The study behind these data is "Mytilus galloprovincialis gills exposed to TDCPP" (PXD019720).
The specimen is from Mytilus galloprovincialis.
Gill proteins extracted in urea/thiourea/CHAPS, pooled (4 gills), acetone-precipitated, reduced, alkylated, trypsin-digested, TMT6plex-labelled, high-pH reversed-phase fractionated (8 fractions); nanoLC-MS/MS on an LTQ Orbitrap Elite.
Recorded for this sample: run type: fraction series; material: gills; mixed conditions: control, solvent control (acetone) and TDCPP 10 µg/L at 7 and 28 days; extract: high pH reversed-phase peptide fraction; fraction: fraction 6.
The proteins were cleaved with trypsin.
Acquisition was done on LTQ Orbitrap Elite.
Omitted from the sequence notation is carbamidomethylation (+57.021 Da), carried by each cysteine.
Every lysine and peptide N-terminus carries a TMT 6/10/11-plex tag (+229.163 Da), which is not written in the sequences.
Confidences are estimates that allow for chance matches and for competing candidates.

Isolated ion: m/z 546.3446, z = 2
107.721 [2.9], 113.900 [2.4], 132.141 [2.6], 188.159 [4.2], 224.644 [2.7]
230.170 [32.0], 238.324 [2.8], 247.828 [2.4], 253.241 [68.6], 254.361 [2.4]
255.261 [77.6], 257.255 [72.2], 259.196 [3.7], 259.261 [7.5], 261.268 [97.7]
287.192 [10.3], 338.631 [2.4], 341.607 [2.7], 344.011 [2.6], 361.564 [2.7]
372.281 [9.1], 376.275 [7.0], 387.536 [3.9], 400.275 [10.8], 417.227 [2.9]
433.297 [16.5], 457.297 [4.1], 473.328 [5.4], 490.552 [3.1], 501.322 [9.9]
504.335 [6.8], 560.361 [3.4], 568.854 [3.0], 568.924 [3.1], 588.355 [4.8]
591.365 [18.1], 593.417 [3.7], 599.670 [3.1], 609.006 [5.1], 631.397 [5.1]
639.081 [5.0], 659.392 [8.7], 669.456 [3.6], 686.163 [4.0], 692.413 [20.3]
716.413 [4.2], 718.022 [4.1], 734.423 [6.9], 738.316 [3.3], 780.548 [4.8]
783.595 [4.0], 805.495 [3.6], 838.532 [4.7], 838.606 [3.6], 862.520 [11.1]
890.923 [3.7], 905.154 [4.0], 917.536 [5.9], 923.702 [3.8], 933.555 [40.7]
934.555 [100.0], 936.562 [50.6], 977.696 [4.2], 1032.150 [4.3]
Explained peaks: 230.170 tag ion; 692.413 y5; 591.365 y4; 433.297 y2; 400.275 b2; 287.192 b1; 501.322 b3; 372.281 a2; 659.392 b5; 376.275 y1; 504.335 y3; 473.328 a3; 631.397 a5; 588.355 b4; 716.413 b6; 259.196 a1; 805.495 y6; 560.361 a4
Call: GLTSAGK
Est. probability: 99%
Competing matches: nothing close
Theoretical neutral mass: 1090.6752 Da | Intensity explained: 21% | Bond coverage: 6 of 6 | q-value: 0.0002 | Source protein: Ribosomal protein L15 (MGAL_10B017926, A0A8B6GIJ9) | Organism: Mytilus galloprovincialis | Measured neutral mass: 1090.675 Da | Order not shown by the fragments: none